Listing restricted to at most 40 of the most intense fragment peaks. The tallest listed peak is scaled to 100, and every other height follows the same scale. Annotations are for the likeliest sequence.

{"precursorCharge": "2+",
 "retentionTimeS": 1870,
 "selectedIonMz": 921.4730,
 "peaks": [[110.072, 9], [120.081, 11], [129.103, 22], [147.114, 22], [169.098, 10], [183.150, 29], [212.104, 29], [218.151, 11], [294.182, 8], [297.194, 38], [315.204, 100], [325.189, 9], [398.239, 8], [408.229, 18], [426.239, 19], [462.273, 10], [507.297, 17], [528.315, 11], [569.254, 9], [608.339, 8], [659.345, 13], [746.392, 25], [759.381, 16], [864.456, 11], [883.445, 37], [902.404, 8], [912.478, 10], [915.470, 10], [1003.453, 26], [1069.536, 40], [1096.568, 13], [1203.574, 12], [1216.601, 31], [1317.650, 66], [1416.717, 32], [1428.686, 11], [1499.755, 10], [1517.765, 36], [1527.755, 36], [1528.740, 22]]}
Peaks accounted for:
mz,ion
147.114,y1+ +K
218.151,y2+ +A
315.204,y3+ +P
528.315,y6+ +GGV
746.392,y8+ +SM
883.445,y9+ +H
1069.536,y10+ +W
1216.601,y11+ +F
1317.650,y12+ +T
1416.717,y13+ +V
1517.765,y14+ +T
759.381,y14++
864.456,y16++ +PI
212.104,b3+ +GGP
325.189,b4+ +I
426.239,b5+ +T
1096.568,b10+
1428.686,b14+
1527.755,b15+ +V
129.103,y1-H2O+
297.194,y3-H2O+
1499.755,y14-H2O+
408.229,b5-H2O+
507.297,b6-H2O+
608.339,b7-H2O+
912.478,precursor-H2O++
169.098,internal PA
110.072,imm H
120.081,imm F
Putative peptide: GGPITVTFWHSMGGVPAK (confidence 0.99)
Monoisotopic mass: 1840.9294 Da
Precursor error: +1.1 ppm
Explained intensity: 82%
Bonds covered: 14 of 17
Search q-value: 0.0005
Observed mass: 1840.931 Da
Termini: one end was not made by the enzyme

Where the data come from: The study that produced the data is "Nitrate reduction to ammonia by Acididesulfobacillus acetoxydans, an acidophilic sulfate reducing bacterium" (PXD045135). The origin of the sample is Acididesulfobacillus acetoxydans. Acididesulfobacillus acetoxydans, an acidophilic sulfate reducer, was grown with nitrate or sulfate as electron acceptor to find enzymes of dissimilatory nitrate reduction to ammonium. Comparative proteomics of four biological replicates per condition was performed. Experimental condition: strain: DSM 29876; material: cells; medium: anoxic basal medium with glycerol and yeast extract; time: mid-exponential phase; treatment: sulfate as electron acceptor (20 mM sulfate). Cleaved with trypsin. Instrument: Orbitrap Exploris 480; fragmentation: HCD.